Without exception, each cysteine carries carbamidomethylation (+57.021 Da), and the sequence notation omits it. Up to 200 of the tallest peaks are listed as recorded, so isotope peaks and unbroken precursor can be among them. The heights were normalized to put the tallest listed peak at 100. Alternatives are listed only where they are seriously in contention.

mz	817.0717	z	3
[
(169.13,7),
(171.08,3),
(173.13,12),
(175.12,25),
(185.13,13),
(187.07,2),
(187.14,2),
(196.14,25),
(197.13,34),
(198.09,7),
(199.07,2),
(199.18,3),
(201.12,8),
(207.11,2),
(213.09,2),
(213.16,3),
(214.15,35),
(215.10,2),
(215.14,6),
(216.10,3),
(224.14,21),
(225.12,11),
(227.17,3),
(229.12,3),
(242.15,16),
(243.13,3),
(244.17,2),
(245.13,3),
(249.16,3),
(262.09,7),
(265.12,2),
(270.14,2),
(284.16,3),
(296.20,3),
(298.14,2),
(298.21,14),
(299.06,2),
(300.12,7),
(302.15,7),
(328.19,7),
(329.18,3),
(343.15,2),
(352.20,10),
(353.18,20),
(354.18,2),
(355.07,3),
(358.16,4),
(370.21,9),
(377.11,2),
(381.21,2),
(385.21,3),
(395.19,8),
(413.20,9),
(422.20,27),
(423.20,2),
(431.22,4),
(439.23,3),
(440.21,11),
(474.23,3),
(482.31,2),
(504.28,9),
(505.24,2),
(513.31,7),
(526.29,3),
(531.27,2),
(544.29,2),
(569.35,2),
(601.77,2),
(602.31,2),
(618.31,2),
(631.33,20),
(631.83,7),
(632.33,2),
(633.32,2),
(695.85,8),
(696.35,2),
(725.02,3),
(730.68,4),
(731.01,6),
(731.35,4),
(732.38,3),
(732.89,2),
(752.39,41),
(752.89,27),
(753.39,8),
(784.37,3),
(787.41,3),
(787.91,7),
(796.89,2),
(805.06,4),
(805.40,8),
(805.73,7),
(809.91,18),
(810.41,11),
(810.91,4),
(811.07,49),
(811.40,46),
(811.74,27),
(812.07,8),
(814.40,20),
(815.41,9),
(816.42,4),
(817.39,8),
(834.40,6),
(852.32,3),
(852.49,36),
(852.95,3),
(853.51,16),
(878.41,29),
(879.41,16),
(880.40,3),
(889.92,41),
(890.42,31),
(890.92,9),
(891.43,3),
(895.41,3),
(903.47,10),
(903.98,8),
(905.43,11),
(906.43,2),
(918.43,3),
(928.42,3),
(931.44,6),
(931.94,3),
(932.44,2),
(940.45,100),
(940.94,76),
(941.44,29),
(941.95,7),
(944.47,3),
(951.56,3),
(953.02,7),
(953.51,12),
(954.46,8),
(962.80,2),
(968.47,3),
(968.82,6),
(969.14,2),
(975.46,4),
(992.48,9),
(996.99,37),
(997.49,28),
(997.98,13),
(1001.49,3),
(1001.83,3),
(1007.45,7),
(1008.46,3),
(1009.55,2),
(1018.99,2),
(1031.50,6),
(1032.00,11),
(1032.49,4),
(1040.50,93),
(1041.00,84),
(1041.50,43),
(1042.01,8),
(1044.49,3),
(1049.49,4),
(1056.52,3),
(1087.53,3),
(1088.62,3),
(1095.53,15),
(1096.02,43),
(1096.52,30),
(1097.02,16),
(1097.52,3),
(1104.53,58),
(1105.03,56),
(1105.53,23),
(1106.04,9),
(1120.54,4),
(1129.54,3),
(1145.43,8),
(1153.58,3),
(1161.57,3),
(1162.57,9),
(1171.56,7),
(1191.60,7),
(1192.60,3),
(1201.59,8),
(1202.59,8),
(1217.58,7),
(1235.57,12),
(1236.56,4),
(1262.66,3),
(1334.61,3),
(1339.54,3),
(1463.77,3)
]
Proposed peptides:
  QLQSLTCDLESLRGTNESLER, 99%
PTMs: only the fixed ones
Chemical formula: C99H169N31O39S
Mass error: +0.7 ppm
Intensity explained: 70%
Bond coverage: 14 of 20
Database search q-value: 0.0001
Source protein: Glial fibrillary acidic protein (GFAP, P14136)
Position in protein: 288-308
Taxon: Homo sapiens
Residues whose order the peaks leave open: Q1-L2, S11-L12, G14-N16, S18-E20
What each peak is: internal SL-28 173.13, y1 175.12, internal LT-28 187.14, internal LT-18 197.13, internal QS-18 198.09, internal SL 201.12, a2 214.15, internal LT 215.14, internal QS 216.10, b2-18 224.14, b2-17 225.12, internal DL 229.12, b2 242.15, internal LE 243.13, internal TC 262.09, internal LQS 329.18, b3-18 352.20, b3-17 353.18, internal DLE 358.16, b3 370.21, internal TCD 377.11, b4-18 439.23, b4-17 440.21, y4 504.28, y9^2 531.27, y11^2 631.33, y11^2 iso1 631.83, y11^2 iso2 632.33, y5 633.32, y12^2 695.85, y12^2 iso1 696.35, y13^2 752.39, y13^2 iso1 752.89, y13^2 iso2 753.39, y14^2 809.91, y14^2 iso1 810.41, y14^2 iso2 810.91, parent-18^3 811.07, parent-18^3 iso1 811.40, parent-18^3 iso2 811.74, parent-18^3 iso3 812.07, y15^2 889.92, y15^2 iso1 890.42, y15^2 iso2 890.92, y15^2 iso3 891.43, y8 905.43, b8-18 928.42, y16-18^2 931.44, y16-18^2 iso1 931.94, y16-18^2 iso2 932.44, y16^2 940.45, y16^2 iso1 940.94, y16^2 iso2 941.44, y16^2 iso3 941.95, y17^2 996.99, y17^2 iso1 997.49, y17^2 iso2 997.98, y18-18^2 1031.50, y18-17^2 1032.00, y18-17^2 iso1 1032.49, y18^2 1040.50, y18^2 iso1 1041.00, y18^2 iso2 1041.50, y18^2 iso3 1042.01, y19-18^2 1095.53, y19-17^2 1096.02, y19-17^2 iso1 1096.52, y19-17^2 iso2 1097.02, y19-17^2 iso3 1097.52, y19^2 1104.53, y19^2 iso1 1105.03, y19^2 iso2 1105.53, y19^2 iso3 1106.04, b20-17^2 1129.54

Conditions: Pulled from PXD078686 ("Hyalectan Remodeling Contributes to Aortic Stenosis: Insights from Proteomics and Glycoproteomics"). Sample organism: Homo sapiens. Experimental condition: material: aortic valve leaflet; extract: 4 M guanidine hydrochloride extract (core matrisome), deglycosylated. Protein cleavage by trypsin. The measurements used Q Exactive HF as the mass spectrometer and HCD for fragmentation.